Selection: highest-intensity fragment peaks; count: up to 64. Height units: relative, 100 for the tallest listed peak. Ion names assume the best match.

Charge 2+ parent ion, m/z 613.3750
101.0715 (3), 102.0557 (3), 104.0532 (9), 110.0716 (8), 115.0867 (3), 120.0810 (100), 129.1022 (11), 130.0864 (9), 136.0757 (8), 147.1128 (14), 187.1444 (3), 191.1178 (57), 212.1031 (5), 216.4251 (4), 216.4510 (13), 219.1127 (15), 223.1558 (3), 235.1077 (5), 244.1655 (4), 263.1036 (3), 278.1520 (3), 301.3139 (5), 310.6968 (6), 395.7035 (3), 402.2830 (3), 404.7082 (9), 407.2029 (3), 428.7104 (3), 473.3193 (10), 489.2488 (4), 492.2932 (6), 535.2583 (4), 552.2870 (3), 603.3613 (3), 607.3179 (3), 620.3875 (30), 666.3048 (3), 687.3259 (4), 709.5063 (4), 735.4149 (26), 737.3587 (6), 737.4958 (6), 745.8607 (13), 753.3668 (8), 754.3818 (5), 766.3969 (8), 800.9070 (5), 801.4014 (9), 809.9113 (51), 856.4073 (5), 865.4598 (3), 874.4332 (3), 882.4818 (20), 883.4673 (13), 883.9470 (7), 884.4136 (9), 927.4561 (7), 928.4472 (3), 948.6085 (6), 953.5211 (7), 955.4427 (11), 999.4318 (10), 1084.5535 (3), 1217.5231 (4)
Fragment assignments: 147.1128 y1 +K; 278.1520 y2 +M; 489.2488 y4 +PN; 737.4958 b6; 948.6085 b8 +PN; 129.1022 y1-H2O; 130.0864 y1-NH3; 709.5063 a6; 101.0715 Q immonium; 104.0532 M immonium
Sequence: LLRLQLPNMK
Confidence: 0.90
Modified residues: none
Mass error: -1.8 ppm
Share of listed intensity explained: 11%
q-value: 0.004
Protein: Fermitin family homolog 2 (Fermt2, Q8CIB5)
Location: 98-107
Species: Mus musculus
Measured neutral mass: 1224.735 Da
Order taken from the database: L1-L6, P7-N8
Likely interfering peptide: AFSYRQMAFDFARVK [z=3] - 219.1127 b2; 402.2830 y3; 473.3193 y4; 620.3875 y5; 735.4149 y6; 753.3668 b6; 882.4818 y7; 884.4136 b7; 953.5211 y8; 955.4427 b8; 1084.5535 y9

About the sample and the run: The specimen is from Mus musculus. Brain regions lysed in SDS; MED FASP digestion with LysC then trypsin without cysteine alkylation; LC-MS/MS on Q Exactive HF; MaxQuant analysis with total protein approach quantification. Proteolysis: trypsin. Fragment spectra were generated by HCD and measured on Q Exactive HF.